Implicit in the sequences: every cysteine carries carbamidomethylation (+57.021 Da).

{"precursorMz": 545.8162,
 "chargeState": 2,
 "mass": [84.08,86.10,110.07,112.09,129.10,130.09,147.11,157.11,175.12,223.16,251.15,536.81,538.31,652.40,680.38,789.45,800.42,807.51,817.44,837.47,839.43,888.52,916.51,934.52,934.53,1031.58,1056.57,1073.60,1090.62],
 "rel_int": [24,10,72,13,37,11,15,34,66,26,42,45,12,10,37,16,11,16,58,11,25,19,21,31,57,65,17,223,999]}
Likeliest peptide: RPGAANLHVR 99%
Calculated mass: 1089.6156 Da
Explained intensity: 71%
Cleavages seen: 5 of 9
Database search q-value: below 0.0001
Organism: Verticillium dahliae
Neutral mass: 1089.618 Da
Order not shown by the fragments: G3-L7
Fragment matches:
1090.62 p
110.07 imm(H)
175.12 y1
817.44 b8
536.81 p-H2O++
680.38 b7
157.11 y1-H2O
934.52 y9
916.51 b9
888.52 a9
789.45 a8
112.09 imm(R-NH3)
800.42 b8-NH3
837.47 y8
86.10 imm(L/I)

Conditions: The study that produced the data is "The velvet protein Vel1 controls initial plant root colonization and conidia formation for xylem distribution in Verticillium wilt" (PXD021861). The sample is from Verticillium dahliae JR2. The sample: strain: JR2; material: mycelium; medium: potato dextrose medium; time: 72 h growth; extract: GFP-Trap affinity pull-down. Cleavage enzyme: trypsin. Analysis was carried out on Q Exactive HF. Note that fragments of known charge are reported as if singly charged.